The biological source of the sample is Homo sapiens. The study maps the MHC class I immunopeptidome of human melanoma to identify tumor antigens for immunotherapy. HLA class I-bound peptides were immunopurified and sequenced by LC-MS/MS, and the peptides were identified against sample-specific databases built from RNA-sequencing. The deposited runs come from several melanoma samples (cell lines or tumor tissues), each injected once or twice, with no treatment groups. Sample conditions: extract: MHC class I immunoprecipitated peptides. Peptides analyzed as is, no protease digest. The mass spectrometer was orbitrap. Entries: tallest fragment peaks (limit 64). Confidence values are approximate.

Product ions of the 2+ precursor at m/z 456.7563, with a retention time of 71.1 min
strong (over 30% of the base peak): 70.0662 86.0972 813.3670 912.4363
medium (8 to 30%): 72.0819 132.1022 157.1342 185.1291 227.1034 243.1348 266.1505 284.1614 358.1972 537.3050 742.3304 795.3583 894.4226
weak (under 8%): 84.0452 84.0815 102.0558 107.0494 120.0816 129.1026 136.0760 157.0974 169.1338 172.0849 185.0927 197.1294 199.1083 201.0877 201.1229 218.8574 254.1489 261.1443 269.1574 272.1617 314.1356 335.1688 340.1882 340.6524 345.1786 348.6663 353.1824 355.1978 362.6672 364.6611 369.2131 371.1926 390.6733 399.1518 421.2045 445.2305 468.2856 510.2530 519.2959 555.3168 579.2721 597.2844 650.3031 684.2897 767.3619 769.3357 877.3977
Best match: LASPVSPEL
How sure: confident
PTMs: none | Formula: C41H69N9O14 | Error: +1.8 ppm | Backbone bonds with an ion: 7 of 8 | From protein: E3 ubiquitin-protein ligase UBR4 (UBR4, Q5T4S7) | Position in protein: 176-184 | Taxon: Homo sapiens | Measured neutral mass: 911.498 Da | Order not fixed by the main ion series: L1-A2
Labelled peaks: 70.0662 [P immonium]; 72.0819 [V immonium]; 84.0452 [E-H2O immonium]; 86.0972 [L/I immonium]; 102.0558 [E immonium]; 132.1022 [y1]; 157.1342 [a2]; 185.1291 [b2]; 243.1348 [y2-H2O]; 254.1489 [b3-H2O]; 261.1443 [y2]; 266.1505 [int. SPV-H2O]; 272.1617 [b3]; 284.1614 [int. SPV]; 314.1356 [int. SPE]; 340.1882 [y3-H2O]; 355.1978 [int. ASPV]; 358.1972 [y3]; 369.2131 [b4]; 371.1926 [int. SPVS]; 445.2305 [y4]; 468.2856 [b5]; 537.3050 [b6-H2O]; 555.3168 [b6]